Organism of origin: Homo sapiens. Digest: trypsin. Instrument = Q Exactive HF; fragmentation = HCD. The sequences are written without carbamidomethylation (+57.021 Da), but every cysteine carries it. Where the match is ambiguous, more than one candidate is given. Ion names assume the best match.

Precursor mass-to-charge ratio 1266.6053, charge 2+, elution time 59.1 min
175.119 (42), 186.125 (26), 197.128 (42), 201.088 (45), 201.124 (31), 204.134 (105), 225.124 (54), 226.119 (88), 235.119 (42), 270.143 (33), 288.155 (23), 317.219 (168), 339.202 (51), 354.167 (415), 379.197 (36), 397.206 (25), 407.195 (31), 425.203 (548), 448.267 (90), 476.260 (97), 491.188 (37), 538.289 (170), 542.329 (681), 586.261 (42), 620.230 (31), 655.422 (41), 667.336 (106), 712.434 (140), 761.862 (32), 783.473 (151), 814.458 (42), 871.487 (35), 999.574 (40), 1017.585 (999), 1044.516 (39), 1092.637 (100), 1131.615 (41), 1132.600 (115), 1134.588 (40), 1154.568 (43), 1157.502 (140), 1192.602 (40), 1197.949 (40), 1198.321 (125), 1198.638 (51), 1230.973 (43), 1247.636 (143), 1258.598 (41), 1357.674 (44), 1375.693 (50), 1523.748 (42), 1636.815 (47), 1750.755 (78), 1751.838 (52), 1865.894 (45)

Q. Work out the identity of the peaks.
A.
204.134: y2 +GK
317.219: y3 +L
542.329: y5 +PQ
655.422: y6 +L
712.434: y7 +G
783.473: y8 +A
1017.585: y10 +PH
1132.600: y11 +D
1247.636: y12 +D
1375.693: y13 +Q
1636.815: y15 +NF
1751.838: y16 +D
1865.894: y17 +N
225.124: b2 +[-17.0265]-QL
354.167: b3 +E
425.203: b4 +A
538.289: b5 +L
667.336: b6 +E
1157.502: b10
186.125: y2-H2O
1357.674: y13-H2O
407.195: b4-H2O
197.128: a2
397.206: a4
201.088: int EA
226.119: int PQ
235.119: int PH
339.202: int LPQ
476.260: int PHAGL
491.188: int NDNF

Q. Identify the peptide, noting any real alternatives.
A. [-17.0265]-QLEALENDNFQDDPHAGLPQLGK, probability 99%

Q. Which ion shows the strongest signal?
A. The peak at m/z 1017.585 is y10: the last 10 residues (PHAGLPQLGK), charge 1+.

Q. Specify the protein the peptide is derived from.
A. Zinc finger HIT domain-containing protein 1 (ZNHIT1, O43257), residues 31 to 53.

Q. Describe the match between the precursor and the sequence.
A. Calculated m/z: 1266.6037; error: +1.3 ppm.